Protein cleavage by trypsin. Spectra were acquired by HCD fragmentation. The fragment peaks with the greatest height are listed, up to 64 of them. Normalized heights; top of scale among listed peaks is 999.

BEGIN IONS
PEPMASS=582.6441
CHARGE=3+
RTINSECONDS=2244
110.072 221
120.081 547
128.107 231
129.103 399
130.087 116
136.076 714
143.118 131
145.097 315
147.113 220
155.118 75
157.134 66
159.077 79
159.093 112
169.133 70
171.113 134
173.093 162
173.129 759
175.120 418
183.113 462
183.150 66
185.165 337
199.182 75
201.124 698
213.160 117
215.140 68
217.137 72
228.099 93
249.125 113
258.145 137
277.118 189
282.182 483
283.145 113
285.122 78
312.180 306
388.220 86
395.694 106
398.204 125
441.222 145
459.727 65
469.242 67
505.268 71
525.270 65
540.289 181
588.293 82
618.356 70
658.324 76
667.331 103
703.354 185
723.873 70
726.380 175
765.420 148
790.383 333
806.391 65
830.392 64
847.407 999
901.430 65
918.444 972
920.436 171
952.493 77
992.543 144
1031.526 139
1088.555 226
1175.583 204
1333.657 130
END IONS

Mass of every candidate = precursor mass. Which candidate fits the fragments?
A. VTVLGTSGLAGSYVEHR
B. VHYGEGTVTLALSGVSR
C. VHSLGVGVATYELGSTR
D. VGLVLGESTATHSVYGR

Chosen: A (VTVLGTSGLAGSYVEHR). How many b and y ions match? 18 for A, 3 for B, 1 for C and 1 for D.

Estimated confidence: confident
Fragment matches:
110.072 → imm(H)
136.076 → imm(Y)
143.118 → internal LG-28
159.077 → internal GT
171.113 → internal LG
173.129 → a2
175.120 → y1
183.113 → b2-18
185.165 → internal VL-28
201.124 → b2
213.160 → internal VL
258.145 → internal SGL
282.182 → b3-18
312.180 → y2
395.694 → y6^2
441.222 → y3
459.727 → y8^2
540.289 → y4
588.293 → y11^2
658.324 → y13-18^2
667.331 → y13^2
703.354 → y5
723.873 → y14^2
790.383 → y6
847.407 → y7
918.444 → y8
1031.526 → y9
1088.555 → y10
1175.583 → y11
1333.657 → y13